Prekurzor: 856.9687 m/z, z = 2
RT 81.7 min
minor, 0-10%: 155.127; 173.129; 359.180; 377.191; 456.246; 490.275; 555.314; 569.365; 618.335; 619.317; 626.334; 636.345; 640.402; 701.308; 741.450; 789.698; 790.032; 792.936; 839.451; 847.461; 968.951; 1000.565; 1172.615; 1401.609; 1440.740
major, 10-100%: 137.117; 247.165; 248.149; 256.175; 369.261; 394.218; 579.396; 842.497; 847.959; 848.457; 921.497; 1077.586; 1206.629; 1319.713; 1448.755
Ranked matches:
* QK(+8)ELEGVC(nem)NPIITK(+8): high
Modified residues: a heavy SILAC label on K2, N-ethylmaleimide on C8 and a heavy SILAC label on K14 | Chemical formula: C62[13C]12H125N15[15N]4O24S | Theoretical neutral mass: 1711.9150 Da | Backbone bonds with an ion: 10 of 13 | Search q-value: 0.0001 | Protein's organism: Drosophila melanogaster | Observed mass: 1711.923 Da | Order taken from the database: G6-V7, C8-N9, P10-I11
Ions assigned: 155.13 (y1), 256.18 (y2), 369.26 (y3), 579.40 (y5), 921.50 (y7), 1077.59 (y9), 1206.63 (y10), 1319.71 (y11), 1448.76 (y12), 792.94 (y13++), 394.22 (b3), 636.35 (b5), 137.12 (y1-H2O), 247.17 (b2-H2O), 248.15 (b2-NH3), 377.19 (b3-NH3), 490.28 (b4-NH3), 618.34 (b5-H2O), 619.32 (b5-NH3), 1440.74 (b12-NH3), 847.96 (precursor-H2O++), 848.46 (precursor-NH3++)

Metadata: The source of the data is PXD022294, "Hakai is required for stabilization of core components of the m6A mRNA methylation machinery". Sample organism: Drosophila melanogaster. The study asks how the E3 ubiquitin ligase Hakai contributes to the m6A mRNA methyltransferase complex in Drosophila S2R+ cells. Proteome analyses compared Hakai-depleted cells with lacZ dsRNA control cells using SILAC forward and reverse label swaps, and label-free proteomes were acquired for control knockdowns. Sample details: strain: S2R+; material: cells; silac mix: Hakai knockdown (heavy) vs lacZ control knockdown (light), forward. Peptides were generated by digestion with trypsin. The spectra come from Q Exactive Plus, and fragmentation was by HCD.